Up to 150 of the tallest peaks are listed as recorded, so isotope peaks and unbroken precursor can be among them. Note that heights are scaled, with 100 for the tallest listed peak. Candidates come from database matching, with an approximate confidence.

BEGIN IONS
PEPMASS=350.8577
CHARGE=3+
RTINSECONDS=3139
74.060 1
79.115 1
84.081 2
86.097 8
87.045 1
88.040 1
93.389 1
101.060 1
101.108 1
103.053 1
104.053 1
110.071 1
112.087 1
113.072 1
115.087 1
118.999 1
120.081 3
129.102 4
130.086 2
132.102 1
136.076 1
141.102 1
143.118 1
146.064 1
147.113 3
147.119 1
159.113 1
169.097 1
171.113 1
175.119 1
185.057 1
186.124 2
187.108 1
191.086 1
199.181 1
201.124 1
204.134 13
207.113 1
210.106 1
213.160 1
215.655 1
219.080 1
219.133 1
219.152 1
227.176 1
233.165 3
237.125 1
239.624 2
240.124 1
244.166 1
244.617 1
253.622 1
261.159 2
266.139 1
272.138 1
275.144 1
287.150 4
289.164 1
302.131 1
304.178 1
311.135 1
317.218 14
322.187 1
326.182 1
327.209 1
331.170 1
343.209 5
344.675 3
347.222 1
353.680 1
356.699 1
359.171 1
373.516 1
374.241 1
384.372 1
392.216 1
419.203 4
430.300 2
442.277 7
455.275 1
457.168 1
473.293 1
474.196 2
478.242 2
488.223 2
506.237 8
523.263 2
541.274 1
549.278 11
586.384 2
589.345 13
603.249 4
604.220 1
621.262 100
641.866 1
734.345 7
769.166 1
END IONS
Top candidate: FRDSDILGK
Chance of being right: 99%
Alternative assignments: none close
Mods: none; Elemental formula: C46H75N13O15; Monoisotopic mass: 1049.5506 Da; Error: +0.7 ppm; Bonds covered: 7 of 8; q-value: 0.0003; Observed mass: 1049.551 Da; Peptide ends: one end was not made by the enzyme; Stretches of unproven order: F1-R2
Peak labels: 74.060 (y1++), 84.081 (Imm-K-NH3), 86.097 (Imm-L/I), 88.040 (Imm-D), 101.108 (Imm-K), 112.087 (Imm-R-NH3), 120.081 (Imm-F), 129.102 (y1-H2O), 130.086 (y1-NH3), 143.118 (internal-LG-CO), 147.113 (y1), 159.113 (y3++), 171.113 (internal-LG), 186.124 (y2-H2O), 187.108 (y2-NH3), 199.181 (internal-IL-CO), 204.134 (y2), 210.106 (b3++), 215.655 (y4++), 227.176 (internal-IL), 244.617 (b4-H2O++), 253.622 (b4++), 272.138 (internal-RD), 287.150 (b2-NH3), 302.131 (b5-H2O++), 304.178 (b2), 311.135 (b5++), 317.218 (y3), 419.203 (b3), 430.300 (y4), 474.196 (internal-RDSD), 478.242 (a4), 488.223 (b4-H2O), 506.237 (b4), 603.249 (b5-H2O), 621.262 (b5), 734.345 (b6)

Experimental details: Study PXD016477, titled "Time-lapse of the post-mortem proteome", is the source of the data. Biological source: Mus musculus. Dentaries cleaned, crushed, HCl-demineralised; pellet resuspended in ammonium bicarbonate/DTT/urea, trypsin digested; nano-LC C18 120 min gradient on Q Exactive, DDA top-10, label-free spectral counting. Conditions of this sample: strain: CBB6F1; material: mandible (dentary); genotype: wild type; treatment: post-mortem at 21 °C; time: 24 h post-mortem. The protease used was trypsin. The instrument used was Q Exactive.